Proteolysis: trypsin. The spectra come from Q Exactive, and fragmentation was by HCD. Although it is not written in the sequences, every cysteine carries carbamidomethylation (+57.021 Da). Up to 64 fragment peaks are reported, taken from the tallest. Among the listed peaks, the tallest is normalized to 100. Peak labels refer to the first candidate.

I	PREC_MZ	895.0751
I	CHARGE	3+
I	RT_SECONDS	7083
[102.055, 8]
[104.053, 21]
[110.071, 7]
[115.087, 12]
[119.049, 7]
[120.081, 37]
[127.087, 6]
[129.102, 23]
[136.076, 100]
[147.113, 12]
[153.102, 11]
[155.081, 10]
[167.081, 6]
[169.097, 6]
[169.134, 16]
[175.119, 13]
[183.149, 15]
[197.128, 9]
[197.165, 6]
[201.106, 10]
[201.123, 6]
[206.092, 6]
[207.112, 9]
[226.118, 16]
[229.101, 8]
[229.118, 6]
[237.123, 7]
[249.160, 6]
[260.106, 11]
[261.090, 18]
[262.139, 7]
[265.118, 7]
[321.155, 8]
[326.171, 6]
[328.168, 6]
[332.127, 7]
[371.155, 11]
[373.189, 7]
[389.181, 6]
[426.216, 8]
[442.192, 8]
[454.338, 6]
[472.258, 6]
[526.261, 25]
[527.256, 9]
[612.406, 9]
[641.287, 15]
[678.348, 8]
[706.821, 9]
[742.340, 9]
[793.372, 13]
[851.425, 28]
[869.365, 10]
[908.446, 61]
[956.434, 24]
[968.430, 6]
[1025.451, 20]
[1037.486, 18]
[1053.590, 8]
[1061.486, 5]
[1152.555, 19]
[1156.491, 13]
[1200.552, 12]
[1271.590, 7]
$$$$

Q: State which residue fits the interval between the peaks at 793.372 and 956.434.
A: The observed gap, 163.062, agrees with the residue mass of tyrosine (Y), 163.063.

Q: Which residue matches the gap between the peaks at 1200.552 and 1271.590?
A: Delta = 71.038; match: alanine (A) (residue mass 71.037).

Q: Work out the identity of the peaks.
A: 175.12 (y1), 526.26 (y4), 641.29 (y5), 851.43 (y7), 426.22 (y7++), 908.45 (y8), 1037.49 (y9), 1200.55 (y10), 1271.59 (y11), 678.35 (b6), 793.37 (b7), 956.43 (b8), 1152.56 (b10), 706.82 (b12++), 742.34 (b13++), 321.16 (y2-NH3), 169.10 (b2-NH3), 127.09 (internal GP-CO), 155.08 (internal GP), 169.13 (internal PV-CO), 197.13 (internal PV), 201.12 (internal LD-CO), 229.12 (internal LD), 237.12 (internal TY-CO), 261.09 (internal ME), 265.12 (internal TY), 326.17 (internal PID), 328.17 (internal PVM), 332.13 (internal MEA), 102.06 (imm(E)), 104.05 (imm(M)), 136.08 (imm(Y))

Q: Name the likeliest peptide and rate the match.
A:
  KGDTYLDYPVMEAYEGPIDSTYR [99%]

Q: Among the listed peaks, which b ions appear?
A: b6, b7, b8, b10, b12 and b13.